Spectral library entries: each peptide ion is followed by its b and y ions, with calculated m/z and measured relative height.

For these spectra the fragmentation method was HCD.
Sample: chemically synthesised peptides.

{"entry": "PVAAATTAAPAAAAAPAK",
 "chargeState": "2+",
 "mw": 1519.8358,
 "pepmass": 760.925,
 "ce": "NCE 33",
 "mz": [147.11,197.13,218.15,268.17,315.20,339.20,386.24,410.24,457.28,511.29,528.31,599.35,612.34,683.37,754.41,767.44,838.48,909.52,922.50,1010.56,1111.61,1182.65,1253.68,1324.72],
 "rel_int": [174,589,65,999,538,682,249,296,166,67,97,93,39,77,66,790,444,302,49,333,397,259,130,202],
 "ion": ["y1","b2","y2","b3","y3","b4","y4","b5","y5","b6","y6","y7","b7","b8","b9","y9","y10","y11","b11","y12","y13","y14","y15","y16"]}

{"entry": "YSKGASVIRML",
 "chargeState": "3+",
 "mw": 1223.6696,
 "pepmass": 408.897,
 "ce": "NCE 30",
 "mz": [132.10,251.10,419.24,507.26,531.31,532.33,594.29,631.40,718.43,846.49],
 "rel_int": [151,51,450,60,101,999,119,175,160,241],
 "ion": ["y1","b2","y3","b5","y10²⁺","y4","b6","y5","y6","y8"]}

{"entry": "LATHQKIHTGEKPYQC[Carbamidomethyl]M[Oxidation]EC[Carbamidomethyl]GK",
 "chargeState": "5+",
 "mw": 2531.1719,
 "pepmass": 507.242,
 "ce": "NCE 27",
 "mz": [147.11,185.13,204.13,364.16,400.64,406.22,465.27,493.21,578.31,631.65,640.24,680.66,703.99,723.68,749.67,751.81,800.27,802.33],
 "rel_int": [132,602,358,915,196,117,404,999,233,504,319,236,393,143,365,259,275,339],
 "ion": ["y1","b2","y2","y3","y6²⁺","b11³⁺","b8²⁺","y4","b15³⁺","b16³⁺","y5","b17³⁺","y17³⁺","b18³⁺","y18³⁺","y12²⁺","y6","y13²⁺"]}

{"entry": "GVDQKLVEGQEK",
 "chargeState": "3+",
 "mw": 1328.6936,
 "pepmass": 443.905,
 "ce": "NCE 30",
 "mz": [147.11,157.10,272.12,276.16,345.18,461.24,465.77,528.28,529.80,587.31,590.28,641.36,689.35,802.43,930.53],
 "rel_int": [413,510,64,139,110,605,379,88,222,999,992,296,663,686,281],
 "ion": ["y1","b2","b3","y2","y6²⁺","y4","y8²⁺","b5","y9²⁺","y10²⁺","y5","b6","y6","y7","y8"]}

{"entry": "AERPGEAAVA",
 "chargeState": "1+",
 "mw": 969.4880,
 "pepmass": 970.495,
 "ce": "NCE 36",
 "mz": [201.09,357.19,614.31,640.30,770.42,899.46],
 "rel_int": [368,864,240,395,348,999],
 "ion": ["b2","b3","y7","b6","y8","y9"]}

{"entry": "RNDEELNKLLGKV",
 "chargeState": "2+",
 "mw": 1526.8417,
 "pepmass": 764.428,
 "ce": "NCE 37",
 "mz": [246.18,303.20,386.18,416.29,500.25,515.22,556.79,613.33,644.26,705.89,757.35,871.39,999.49,1112.57,1225.65,1282.68],
 "rel_int": [405,532,539,229,115,166,913,193,679,174,681,999,817,339,311,206],
 "ion": ["y2","y3","b3","y4","b8²⁺","b4","b9²⁺","b10²⁺","b5","b12²⁺","b6","b7","b8","b9","b10","b11"]}